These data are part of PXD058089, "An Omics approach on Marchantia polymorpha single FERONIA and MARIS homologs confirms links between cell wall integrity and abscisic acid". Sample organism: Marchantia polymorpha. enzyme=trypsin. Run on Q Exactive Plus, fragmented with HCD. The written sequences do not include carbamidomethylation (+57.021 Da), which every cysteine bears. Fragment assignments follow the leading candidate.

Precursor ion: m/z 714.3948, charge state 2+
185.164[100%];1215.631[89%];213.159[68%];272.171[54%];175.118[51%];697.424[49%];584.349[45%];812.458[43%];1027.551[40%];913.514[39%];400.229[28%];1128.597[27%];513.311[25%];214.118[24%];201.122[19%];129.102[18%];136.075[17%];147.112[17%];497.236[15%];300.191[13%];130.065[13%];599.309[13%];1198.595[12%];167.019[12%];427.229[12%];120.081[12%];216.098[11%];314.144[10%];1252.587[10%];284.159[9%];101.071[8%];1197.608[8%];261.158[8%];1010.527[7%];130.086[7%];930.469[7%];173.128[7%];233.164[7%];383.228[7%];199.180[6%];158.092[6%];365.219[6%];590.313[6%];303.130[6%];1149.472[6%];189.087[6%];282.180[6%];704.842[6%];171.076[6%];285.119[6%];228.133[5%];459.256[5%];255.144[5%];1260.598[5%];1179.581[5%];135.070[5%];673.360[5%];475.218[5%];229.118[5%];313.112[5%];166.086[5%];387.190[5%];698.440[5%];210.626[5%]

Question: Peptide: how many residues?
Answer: It contains 13 residues.

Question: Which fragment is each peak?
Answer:
Q immonium 101.071
y1-17 158.092
int. ST-18 171.076
int. LS-28 173.128
y1 175.118
a2 185.164
int. ST 189.087
int. LS 201.122
b2 213.159
int. TN 216.098
int. DL 229.118
y2-17 255.144
y2 272.171
b3-18 282.180
int. STN-18 285.119
b3 300.191
int. STN 303.130
b4-18 383.228
y3 400.229
y4 513.311
y5 584.349
y7 812.458
y8 913.514
y9-17 1010.527
y9 1027.551
y10 1128.597
y11-17 1198.595
y11 1215.631

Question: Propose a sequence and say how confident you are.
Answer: VLSTNTDLALQPR
Probability correct: 99%

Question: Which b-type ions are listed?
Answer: b2 and b3.